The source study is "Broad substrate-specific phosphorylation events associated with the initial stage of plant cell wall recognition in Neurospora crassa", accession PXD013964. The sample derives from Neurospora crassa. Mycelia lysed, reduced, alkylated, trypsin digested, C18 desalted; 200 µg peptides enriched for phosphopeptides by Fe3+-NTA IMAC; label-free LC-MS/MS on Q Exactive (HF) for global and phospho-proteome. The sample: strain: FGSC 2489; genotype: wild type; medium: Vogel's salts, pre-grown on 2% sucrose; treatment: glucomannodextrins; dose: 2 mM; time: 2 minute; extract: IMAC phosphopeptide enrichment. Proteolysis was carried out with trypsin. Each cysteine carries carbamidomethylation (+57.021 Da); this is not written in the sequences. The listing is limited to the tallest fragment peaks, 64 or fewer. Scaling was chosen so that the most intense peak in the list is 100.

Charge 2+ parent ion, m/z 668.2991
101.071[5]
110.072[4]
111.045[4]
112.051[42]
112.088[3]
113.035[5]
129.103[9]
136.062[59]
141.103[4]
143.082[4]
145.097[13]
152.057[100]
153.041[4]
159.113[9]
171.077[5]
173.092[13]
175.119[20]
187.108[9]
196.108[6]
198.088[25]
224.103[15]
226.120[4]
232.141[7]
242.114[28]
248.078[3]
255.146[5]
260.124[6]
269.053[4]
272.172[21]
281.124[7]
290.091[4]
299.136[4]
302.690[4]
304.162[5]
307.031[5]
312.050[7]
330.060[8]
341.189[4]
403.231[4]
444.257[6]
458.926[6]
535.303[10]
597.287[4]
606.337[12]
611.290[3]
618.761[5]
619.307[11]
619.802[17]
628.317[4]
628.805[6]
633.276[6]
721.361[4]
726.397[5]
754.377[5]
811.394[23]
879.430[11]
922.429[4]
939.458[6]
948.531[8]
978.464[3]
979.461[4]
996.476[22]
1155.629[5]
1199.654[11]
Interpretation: TASVGTDAPPS[Phospho]PR - almost certain, 99%
Monoisotopic mass: 1334.5868 Da; Bond coverage: 5 of 12; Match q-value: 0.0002; From protein: Nuclear rim protein 1 (NCU04386, Q7RZ86); Residues whose order the peaks leave open: T1-A2, V4-A8, P9-S11
Annotated peaks: 242.114 (b3-H2O) | 272.172 (y2) | 175.119 (y1) | 173.092 (b2) | 145.097 (a2) | 606.337 (y6-H3PO4) | 619.307 (precursor-H3PO4²⁺) | 535.303 (y5-H3PO4) | 260.124 (b3) | 633.276 (y5) | 255.146 (y2-NH3) | 721.361 (y7-H3PO4) | 112.088 (imm(R-NH3))